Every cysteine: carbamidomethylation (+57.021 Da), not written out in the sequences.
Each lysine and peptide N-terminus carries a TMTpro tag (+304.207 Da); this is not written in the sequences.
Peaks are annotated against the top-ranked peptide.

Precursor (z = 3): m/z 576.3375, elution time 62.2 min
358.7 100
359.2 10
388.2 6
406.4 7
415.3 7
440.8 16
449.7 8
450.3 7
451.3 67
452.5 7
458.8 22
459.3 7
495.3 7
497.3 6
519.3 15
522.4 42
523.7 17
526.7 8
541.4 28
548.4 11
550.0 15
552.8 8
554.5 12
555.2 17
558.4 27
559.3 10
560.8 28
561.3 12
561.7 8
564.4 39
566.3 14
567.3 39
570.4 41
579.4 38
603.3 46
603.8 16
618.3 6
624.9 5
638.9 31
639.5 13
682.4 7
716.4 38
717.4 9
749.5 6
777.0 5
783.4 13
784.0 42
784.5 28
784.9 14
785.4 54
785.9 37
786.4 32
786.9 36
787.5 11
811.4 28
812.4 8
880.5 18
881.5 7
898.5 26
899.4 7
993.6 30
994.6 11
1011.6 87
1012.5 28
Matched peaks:
y1 +K: 451.3
y2 +A: 522.4
y3 +G: 579.4
y4 +H: 716.4
y4^2: 358.7
y5^2 +L: 415.3
y6^2 +S: 458.8
b2 +TL: 519.3
b3 +Y: 682.4
b4 +E: 811.4
b5 +S: 898.5
b6 +L: 1011.6
b8^2 +HG: 603.3
b9^2 +A: 638.9
b5-H2O: 880.5
b5-H2O^2: 440.8
b6-H2O: 993.6
b6-H2O^2: 497.3
a4: 783.4
b5^2 or y6-H2O^2: 449.7
p-H2O^3: 570.4
y1 M+1: 452.5
y4 M+1: 717.4
b4 M+1: 812.4
b5-H2O M+1: 881.5
b5 M+1: 899.4
b6-H2O M+1: 994.6
b6 M+1: 1012.5
Suggested sequence: TLYESLHGAK
Conf.: almost certain
Modified residues: only the fixed ones
Formula: C66[13C]14H129N15[15N]4O22
Theoretical neutral mass: 1725.9911 Da
Error: -0.2 ppm
Matched intensity: 54%
Bonds covered: 8 of 9

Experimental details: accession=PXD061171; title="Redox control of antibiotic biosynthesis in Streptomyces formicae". The sample originates from Streptomyces formicae. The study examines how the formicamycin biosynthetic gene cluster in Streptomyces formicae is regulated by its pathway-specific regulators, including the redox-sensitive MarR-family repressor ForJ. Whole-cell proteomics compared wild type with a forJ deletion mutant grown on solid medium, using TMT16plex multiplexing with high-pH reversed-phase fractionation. Sample details: material: whole-cell biomass; medium: SFM agar; time: 5 days growth. Cleaved with trypsin. Note that the data were acquired on Orbitrap Eclipse with CID fragmentation. Fragment tolerance: 0.5 m/z.